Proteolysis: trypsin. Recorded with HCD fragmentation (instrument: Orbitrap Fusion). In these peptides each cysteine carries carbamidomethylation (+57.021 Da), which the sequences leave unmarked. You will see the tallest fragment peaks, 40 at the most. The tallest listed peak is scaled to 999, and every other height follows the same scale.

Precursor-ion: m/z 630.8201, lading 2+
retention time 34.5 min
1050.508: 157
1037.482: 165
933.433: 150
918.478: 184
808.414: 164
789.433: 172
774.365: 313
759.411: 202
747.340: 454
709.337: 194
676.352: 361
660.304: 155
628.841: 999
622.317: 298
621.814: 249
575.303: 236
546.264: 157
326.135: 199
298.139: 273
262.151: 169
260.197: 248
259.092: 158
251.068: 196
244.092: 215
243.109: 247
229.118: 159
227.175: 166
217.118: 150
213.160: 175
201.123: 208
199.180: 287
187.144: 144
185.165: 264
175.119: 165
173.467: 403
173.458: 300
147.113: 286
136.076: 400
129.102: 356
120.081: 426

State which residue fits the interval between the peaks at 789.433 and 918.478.
Gap: 129.045 | Match: glutamate (E) | Residue mass: 129.043

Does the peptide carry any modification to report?
Negative.

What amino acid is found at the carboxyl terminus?
That is lysine (K).

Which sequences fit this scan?
QDVELTAEDLK
P(correct): 95%

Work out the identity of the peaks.
y6 at 676.352 | y1-18 at 129.102 | precursor-18^2+ isotope at 622.317 | y1 at 147.113 | precursor-18^2+ at 621.814 | y2 at 260.197 | y5 at 575.303 | b2 at 244.092 | b3-17 at 326.135 | y8 at 918.478 | y7 at 789.433

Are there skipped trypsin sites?
Missed cleavages: none.

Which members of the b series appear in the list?
b2.